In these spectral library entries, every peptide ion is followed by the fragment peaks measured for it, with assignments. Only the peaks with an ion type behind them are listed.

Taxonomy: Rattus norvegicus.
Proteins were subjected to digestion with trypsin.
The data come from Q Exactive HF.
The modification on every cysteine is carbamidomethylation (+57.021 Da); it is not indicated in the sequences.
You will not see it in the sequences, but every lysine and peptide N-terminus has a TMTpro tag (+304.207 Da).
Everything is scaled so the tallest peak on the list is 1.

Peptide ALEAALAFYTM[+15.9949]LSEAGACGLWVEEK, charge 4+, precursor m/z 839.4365
<pre>
peak_mz 120.081 | int 0.182 | label immonium F
peak_mz 136.076 | int 0.079 | label immonium Y
peak_mz 159.092 | int 0.273 | label immonium W
peak_mz 201.123 | int 0.026 | label int. LS
peak_mz 218.059 | int 0.024 | label int. CG
peak_mz 229.118 | int 0.031 | label int. VE
peak_mz 249.090 | int 0.029 | label int. TM[+15.9949]
peak_mz 258.160 | int 0.061 | label int. WV-CO
peak_mz 286.155 | int 0.021 | label int. WV
peak_mz 305.214 | int 0.032 | label whole tag
peak_mz 331.143 | int 0.032 | label int. CGL
peak_mz 348.257 | int 0.068 | label a1
peak_mz 362.174 | int 0.024 | label int. TM[+15.9949]L
peak_mz 376.252 | int 0.025 | label b1
peak_mz 451.320 | int 0.297 | label y1
peak_mz 489.336 | int 0.027 | label b2
peak_mz 562.351 | int 0.034 | label y2-H2O
peak_mz 580.362 | int 0.249 | label y2
peak_mz 618.378 | int 0.068 | label b3
peak_mz 689.415 | int 0.218 | label b4
peak_mz 691.394 | int 0.084 | label y3-H2O
peak_mz 709.405 | int 0.549 | label y3
peak_mz 760.452 | int 0.691 | label b5
peak_mz 808.475 | int 0.341 | label y4
peak_mz 873.536 | int 0.481 | label b6
peak_mz 944.573 | int 1.000 | label b7
peak_mz 994.552 | int 0.217 | label y5
peak_mz 1091.642 | int 0.338 | label b8
peak_mz 1164.657 | int 0.037 | label y7
peak_mz 1254.706 | int 0.167 | label b9
peak_mz 1324.690 | int 0.032 | label y8
peak_mz 1337.743 | int 0.101 | label b10-H2O
peak_mz 1355.751 | int 0.118 | label b10
peak_mz 1452.748 | int 0.021 | label y10
peak_mz 1484.777 | int 0.125 | label b11-H2O
peak_mz 1502.787 | int 0.048 | label b11
peak_mz 1884.974 | int 0.023 | label b15-H2O
</pre>
P(correct): 99%

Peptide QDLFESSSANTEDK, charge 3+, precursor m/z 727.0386
<pre>
peak_mz 120.081 | int 0.511 | label immonium F
peak_mz 159.076 | int 0.026 | label int. SA
peak_mz 198.087 | int 0.028 | label int. NT-H2O
peak_mz 216.098 | int 0.066 | label int. NT
peak_mz 277.118 | int 0.123 | label int. FE
peak_mz 305.214 | int 0.090 | label whole tag
peak_mz 433.273 | int 0.071 | label b1
peak_mz 446.738 | int 0.031 | label y5-H2O++
peak_mz 451.320 | int 0.325 | label y1
peak_mz 548.300 | int 0.427 | label b2
peak_mz 566.347 | int 0.449 | label y2
peak_mz 661.384 | int 1.000 | label b3
peak_mz 677.378 | int 0.057 | label y3-H2O
peak_mz 695.390 | int 0.313 | label y3
peak_mz 778.427 | int 0.054 | label y4-H2O
peak_mz 780.458 | int 0.068 | label a4
peak_mz 796.437 | int 0.191 | label y4
peak_mz 808.452 | int 0.698 | label b4
peak_mz 892.468 | int 0.058 | label y5-H2O
peak_mz 893.454 | int 0.149 | label y5-NH3
peak_mz 909.497 | int 0.039 | label a5
peak_mz 910.480 | int 0.167 | label y5
peak_mz 937.495 | int 0.450 | label b5
peak_mz 964.492 | int 0.048 | label y6-NH3
peak_mz 981.517 | int 0.049 | label y6
peak_mz 996.533 | int 0.024 | label a6
peak_mz 1006.517 | int 0.100 | label b6-H2O
peak_mz 1024.527 | int 0.170 | label b6
peak_mz 1051.523 | int 0.028 | label y7-NH3
peak_mz 1068.550 | int 0.027 | label y7
peak_mz 1093.549 | int 0.073 | label b7-H2O
peak_mz 1111.560 | int 0.051 | label b7
peak_mz 1180.580 | int 0.100 | label b8-H2O
peak_mz 1198.592 | int 0.051 | label b8
peak_mz 1251.620 | int 0.040 | label b9-H2O
peak_mz 1269.628 | int 0.036 | label b9
</pre>
P(correct): 99%